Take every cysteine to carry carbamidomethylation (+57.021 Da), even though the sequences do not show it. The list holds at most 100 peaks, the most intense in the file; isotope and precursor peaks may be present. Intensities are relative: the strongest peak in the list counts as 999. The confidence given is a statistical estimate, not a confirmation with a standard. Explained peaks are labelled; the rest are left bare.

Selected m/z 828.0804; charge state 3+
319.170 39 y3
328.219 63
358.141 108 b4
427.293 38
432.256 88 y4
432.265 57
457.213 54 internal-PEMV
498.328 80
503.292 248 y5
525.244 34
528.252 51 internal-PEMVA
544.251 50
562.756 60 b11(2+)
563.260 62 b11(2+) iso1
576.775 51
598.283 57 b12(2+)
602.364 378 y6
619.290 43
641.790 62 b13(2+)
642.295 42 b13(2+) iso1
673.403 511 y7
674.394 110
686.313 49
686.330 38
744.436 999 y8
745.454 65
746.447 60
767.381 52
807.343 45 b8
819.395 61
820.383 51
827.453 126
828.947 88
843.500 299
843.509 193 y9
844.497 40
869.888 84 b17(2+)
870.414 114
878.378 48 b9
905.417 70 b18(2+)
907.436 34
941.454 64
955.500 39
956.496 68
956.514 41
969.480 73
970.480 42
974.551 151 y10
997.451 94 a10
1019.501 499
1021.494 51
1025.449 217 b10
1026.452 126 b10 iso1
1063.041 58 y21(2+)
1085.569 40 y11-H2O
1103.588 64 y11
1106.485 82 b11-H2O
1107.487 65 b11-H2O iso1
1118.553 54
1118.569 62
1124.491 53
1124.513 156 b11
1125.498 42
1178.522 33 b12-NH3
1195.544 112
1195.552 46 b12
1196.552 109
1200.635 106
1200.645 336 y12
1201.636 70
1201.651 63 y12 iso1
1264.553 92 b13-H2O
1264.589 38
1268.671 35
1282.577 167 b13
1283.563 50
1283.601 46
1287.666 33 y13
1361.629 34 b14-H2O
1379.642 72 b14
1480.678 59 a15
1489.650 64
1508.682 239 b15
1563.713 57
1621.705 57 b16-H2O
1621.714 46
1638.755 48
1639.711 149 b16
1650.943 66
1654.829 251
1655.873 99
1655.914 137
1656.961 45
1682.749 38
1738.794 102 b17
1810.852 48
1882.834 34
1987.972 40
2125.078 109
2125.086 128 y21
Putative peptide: ADGNPNTHAFVASPEMVAAVAISGR
P(correct): 99%
Close rivals: n/a
PTMs: none
Precursor mass error: +5.0 ppm
Share of listed intensity explained: 57%
Backbone bonds with an ion: 16 of 24
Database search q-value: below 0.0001

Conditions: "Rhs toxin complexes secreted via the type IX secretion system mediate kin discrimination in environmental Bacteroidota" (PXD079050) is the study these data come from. The specimen is from Chryseobacterium nematophagum. Experimental condition: material: culture supernatant (secreted proteins); time: overnight culture; extract: TCA precipitation. The proteins underwent trypsin digestion. For these measurements the instrument was timsTOF HT.